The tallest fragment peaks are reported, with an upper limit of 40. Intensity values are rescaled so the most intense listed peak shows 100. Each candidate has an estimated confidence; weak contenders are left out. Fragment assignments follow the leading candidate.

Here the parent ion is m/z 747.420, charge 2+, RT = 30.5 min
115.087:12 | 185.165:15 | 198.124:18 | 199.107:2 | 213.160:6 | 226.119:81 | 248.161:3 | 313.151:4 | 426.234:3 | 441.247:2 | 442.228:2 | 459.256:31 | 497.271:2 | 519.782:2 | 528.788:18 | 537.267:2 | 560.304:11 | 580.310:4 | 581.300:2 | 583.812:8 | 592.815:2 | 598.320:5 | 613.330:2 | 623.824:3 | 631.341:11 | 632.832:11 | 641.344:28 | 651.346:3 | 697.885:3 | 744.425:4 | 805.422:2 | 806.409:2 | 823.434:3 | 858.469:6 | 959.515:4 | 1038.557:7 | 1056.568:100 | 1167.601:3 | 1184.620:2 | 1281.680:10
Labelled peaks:
y2 +TK 248.161
y4 +PN 459.256
y5 +T 560.304
y6 +A 631.341
y7 +L 744.425
y8 +N 858.469
y9 +T 959.515
y10 +P 1056.568
y10 2+ 528.788
y11 +Q 1184.620
y11 2+ 592.815
y12 +P 1281.680
y12 2+ 641.344
y13 2+ +L 697.885
b2 +VL 213.160
y4-H2O 441.247
y4-NH3 442.228
y6-H2O 613.330
y10-H2O 1038.557
y10-H2O 2+ 519.782
y11-NH3 1167.601
y11-H2O 2+ 583.812
y12-NH3 2+ 632.832
a2 185.165
internal-PQ-CO 198.124
internal-PT 199.107
internal-PQ 226.119
internal-PTN 313.151
internal-PTNL 426.234
internal-PTNLA 497.271
internal-PTNLAT 598.320
internal-PQPTNL 651.346
Peptide: VLPQPTNLATPNTK [99%]
Modified residues: none; Elemental formula: C66H112N18O21; Matched intensity: 93%; Bond coverage: 11 of 13; Neutral mass: 1492.825 Da

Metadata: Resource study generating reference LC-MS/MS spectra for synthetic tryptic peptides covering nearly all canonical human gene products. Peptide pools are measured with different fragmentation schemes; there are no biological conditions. Recorded for this sample: run type: standard. MS/MS fragmentation: HCD. No biological sample was used; the peptides were synthesised.